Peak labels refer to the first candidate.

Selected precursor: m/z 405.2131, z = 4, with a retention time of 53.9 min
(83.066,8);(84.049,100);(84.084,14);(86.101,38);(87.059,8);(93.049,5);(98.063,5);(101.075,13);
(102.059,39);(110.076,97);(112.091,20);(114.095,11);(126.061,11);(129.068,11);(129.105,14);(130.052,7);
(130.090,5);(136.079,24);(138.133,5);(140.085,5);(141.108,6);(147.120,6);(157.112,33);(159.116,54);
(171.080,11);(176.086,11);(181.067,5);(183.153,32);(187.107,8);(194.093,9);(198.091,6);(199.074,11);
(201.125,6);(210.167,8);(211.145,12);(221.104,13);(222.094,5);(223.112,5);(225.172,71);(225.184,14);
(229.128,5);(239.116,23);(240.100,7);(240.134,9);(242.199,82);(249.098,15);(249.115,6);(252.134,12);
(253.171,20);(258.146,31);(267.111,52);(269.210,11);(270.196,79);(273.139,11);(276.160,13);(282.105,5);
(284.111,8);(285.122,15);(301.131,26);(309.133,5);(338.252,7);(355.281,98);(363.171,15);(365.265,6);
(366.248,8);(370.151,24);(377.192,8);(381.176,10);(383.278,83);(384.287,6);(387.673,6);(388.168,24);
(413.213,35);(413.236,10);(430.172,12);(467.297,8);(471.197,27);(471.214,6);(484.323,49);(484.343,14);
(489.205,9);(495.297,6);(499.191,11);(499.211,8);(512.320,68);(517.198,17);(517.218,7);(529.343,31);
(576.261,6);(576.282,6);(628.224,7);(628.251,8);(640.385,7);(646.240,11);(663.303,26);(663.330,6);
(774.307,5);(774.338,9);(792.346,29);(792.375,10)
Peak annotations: {"a2": 242.199, "y2-H2O": 258.146, "b2": 270.196, "y2": 276.160, "a3": 355.281, "b3-H2O": 365.265, "b3-NH3": 366.248, "b3": 383.278, "y6-H2O++": 387.673, "y6-NH3++": 388.168, "y3": 413.213, "int. YHE": 430.172, "a4": 484.323, "b4-NH3": 495.297, "b4": 512.320, "y4": 576.282, "b5": 640.385, "y5": 663.303, "b11-NH3++": 663.330, "y6-H2O": 774.338, "y6": 792.346}
Proposed peptide: RLLEQSVESYHEK (confidence 99%)
Modified residues: none
Elemental formula: C70H112N20O24
Calculated mass: 1616.8158 Da
Precursor mass error: +4.6 ppm
Bonds covered: 9 of 12
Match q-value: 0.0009
Order not shown by the fragments: R1-L2, S6-V7, E12-K13

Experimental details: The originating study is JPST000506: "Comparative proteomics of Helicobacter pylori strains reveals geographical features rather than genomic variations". Conditions of this sample: organism: Helicobacter pylori. Protease for the digest: trypsin.